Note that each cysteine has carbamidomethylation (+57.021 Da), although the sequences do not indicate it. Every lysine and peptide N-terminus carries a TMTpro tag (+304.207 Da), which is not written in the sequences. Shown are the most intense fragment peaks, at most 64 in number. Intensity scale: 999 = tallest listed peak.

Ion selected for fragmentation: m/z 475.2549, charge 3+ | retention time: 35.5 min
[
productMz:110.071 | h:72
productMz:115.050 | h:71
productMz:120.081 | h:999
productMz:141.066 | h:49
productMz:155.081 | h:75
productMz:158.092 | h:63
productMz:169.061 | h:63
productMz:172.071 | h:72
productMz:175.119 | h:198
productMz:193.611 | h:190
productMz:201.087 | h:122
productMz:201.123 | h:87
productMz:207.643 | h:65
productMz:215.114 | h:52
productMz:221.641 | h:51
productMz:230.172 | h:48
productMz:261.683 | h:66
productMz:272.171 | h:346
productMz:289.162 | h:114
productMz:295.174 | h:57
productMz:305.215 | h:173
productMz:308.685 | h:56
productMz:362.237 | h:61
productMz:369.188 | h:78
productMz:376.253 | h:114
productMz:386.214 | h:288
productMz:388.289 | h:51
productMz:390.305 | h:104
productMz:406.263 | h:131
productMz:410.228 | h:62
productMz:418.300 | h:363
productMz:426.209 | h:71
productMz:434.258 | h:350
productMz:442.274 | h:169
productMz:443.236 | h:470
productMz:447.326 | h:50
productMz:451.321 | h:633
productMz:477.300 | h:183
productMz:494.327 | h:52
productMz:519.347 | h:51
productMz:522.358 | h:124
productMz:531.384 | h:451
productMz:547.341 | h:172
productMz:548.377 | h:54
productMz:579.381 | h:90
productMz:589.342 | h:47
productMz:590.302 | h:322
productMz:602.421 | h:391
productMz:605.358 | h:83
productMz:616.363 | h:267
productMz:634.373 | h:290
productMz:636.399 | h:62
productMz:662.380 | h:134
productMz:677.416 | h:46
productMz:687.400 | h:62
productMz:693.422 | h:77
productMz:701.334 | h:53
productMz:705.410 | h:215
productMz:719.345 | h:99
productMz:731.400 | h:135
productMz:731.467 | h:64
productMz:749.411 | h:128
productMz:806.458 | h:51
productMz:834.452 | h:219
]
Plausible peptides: {"ELSAEFGPGGR": 0.99}
Modifications: only the fixed ones; Monoisotopic mass: 1422.7428 Da; Share of listed intensity explained: 54%; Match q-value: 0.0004; Organism: Homo sapiens; Neutral mass: 1422.743 Da
Peaks accounted for:
F immonium 120.081
y(5) 443.236
b(1) 434.258
y(6) 590.302
b(3) 634.373
y(4) 386.214
b(3)-H2O 616.363
b(5) 834.452
b(4) 705.410
y(1) 175.119
y(4)++ 193.611
whole tag 305.215
b(2) 547.341
a(1) 406.263
internal AE 201.087
y(3) 289.162
y(7) 719.345
internal LS 201.123
y(4)-NH3 369.188
internal GP 155.081
internal GG 115.050
y(5)-NH3 426.209
y(1)-NH3 158.092
b(4)-H2O 687.400
y(7)-H2O 701.334
y(2)-NH3 215.114
a(2) 519.347
a(5) 806.458
a(4) 677.416

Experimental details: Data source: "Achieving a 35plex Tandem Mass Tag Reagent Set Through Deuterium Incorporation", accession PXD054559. The sample under study is from Homo sapiens. Recorded for this sample: material: cells. The proteins underwent trypsin digestion. Peptide fragmentation: HCD.